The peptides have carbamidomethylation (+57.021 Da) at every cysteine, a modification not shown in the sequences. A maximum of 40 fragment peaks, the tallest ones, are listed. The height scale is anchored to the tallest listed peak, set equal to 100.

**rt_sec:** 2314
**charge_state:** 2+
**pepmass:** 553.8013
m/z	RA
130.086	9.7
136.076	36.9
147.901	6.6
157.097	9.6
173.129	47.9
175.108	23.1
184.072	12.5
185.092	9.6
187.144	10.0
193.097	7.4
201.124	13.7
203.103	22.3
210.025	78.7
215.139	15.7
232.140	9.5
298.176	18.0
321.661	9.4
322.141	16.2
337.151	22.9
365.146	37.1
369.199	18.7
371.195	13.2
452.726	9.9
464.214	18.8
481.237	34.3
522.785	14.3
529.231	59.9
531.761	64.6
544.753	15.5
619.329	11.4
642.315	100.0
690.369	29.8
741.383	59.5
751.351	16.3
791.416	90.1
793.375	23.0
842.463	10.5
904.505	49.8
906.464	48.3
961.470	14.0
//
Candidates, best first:
1. TTITAEELTK (probable)
Modified residues: none; Elemental formula: C47H83N11O19; Calculated monoisotopic mass: 1105.5867 Da; Share of listed intensity explained: 24%; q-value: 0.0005; Taxon: Dehalococcoides mccartyi; Observed mass: 1105.588 Da
Annotated peaks: y1-NH3 (130.086); a2 (175.108); b2-H2O (185.092); b2 (203.103); b3-H2O (298.176); y5 (619.329); y6 (690.369); y7 (791.416); y8 (904.505)

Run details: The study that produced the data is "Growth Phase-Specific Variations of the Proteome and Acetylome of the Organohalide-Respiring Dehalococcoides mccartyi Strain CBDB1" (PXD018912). Taxonomy: Dehalococcoides mccartyi CBDB1. Sample details: strain: CBDB1; material: cells; medium: carbonate-buffered synthetic medium with acetate, hydrogen and 1,2,3-trichlorobenzene. Proteolytic enzyme: trypsin.